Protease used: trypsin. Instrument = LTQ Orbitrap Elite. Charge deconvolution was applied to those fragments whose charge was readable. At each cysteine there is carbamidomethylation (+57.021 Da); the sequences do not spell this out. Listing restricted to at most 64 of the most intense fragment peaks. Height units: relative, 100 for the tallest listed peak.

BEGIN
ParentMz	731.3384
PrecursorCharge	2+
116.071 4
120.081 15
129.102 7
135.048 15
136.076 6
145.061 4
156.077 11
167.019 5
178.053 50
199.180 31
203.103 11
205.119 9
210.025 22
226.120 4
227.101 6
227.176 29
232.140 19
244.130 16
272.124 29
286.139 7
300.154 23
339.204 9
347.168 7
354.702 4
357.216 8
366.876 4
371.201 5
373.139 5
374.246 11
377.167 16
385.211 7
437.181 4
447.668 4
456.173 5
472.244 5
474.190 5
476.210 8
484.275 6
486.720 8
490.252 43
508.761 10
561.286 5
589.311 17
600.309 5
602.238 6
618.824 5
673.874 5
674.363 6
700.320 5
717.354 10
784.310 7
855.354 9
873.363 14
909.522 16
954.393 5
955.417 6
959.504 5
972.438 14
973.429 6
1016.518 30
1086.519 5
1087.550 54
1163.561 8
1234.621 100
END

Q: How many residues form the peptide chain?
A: Number of residues: 14.

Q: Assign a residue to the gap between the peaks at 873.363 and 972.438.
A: Delta = 99.075; match: valine (V) (residue mass 99.068).

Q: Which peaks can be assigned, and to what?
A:
y2	205.119
y3-H2O	244.130
internal EAA	272.124
internal LN[+0.9840]G	286.139
b3	373.139
y4	377.167
internal VLN[+0.9840]G	385.211
b4-H2O	456.173
y5-H2O	472.244
b4	474.190
y5	490.252
y6	589.311
b5	602.238
b7-H2O	784.310
b8-H2O	855.354
b8	873.363
b9-NH3	955.417
b9	972.438

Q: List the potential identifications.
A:
- EENTQEAAVLN[+0.9840]GVS (confident)

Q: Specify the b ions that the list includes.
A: b3, b4, b5, b8 and b9.

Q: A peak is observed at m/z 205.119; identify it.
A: m/z 205.119, ion y2, the last 2 residues (VS), charge 1+.

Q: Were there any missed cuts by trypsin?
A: Missed sites: 0.